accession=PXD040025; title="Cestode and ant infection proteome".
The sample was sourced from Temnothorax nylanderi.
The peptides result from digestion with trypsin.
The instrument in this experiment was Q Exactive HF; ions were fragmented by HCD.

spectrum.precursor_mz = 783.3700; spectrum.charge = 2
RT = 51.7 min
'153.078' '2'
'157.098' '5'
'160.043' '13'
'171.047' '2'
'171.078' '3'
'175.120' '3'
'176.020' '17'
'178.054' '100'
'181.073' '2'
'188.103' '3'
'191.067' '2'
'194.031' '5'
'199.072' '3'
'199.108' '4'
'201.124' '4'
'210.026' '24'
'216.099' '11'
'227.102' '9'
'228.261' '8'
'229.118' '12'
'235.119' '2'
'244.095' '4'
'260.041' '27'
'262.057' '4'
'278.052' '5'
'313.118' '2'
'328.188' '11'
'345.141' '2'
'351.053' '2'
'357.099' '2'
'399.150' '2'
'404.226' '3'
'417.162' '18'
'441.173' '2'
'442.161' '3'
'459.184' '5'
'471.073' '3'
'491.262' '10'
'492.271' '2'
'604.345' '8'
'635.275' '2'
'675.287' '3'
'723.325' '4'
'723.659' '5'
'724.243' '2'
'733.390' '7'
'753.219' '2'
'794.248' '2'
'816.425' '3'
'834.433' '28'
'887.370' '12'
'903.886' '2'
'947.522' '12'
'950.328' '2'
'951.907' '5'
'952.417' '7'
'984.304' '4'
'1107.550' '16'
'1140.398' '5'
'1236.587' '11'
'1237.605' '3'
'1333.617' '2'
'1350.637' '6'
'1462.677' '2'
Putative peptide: NTNEC[Carbamidomethyl]ITEISGATR - 99%
Mods: carbamidomethylation on C5; Chemical formula: C61H104N20O26S; Calculated monoisotopic mass: 1564.7151 Da; Cleavages seen: 10 of 13; Measured neutral mass: 1564.725 Da
Ion assignments: y1 at 175.12 | y4 at 404.23 | y5 at 491.26 | y6 at 604.35 | y7 at 733.39 | y8 at 834.43 | y9 at 947.52 | y10 at 1107.55 | y11 at 1236.59 | y12 at 1350.64 | b2 at 216.10 | b4 at 459.18 | y8-H2O at 816.43 | y12-NH3 at 1333.62 | b2-NH3 at 199.07 | b3-NH3 at 313.12 | b4-H2O at 441.17 | b4-NH3 at 442.16 | a2 at 188.10 | internal-TNE at 345.14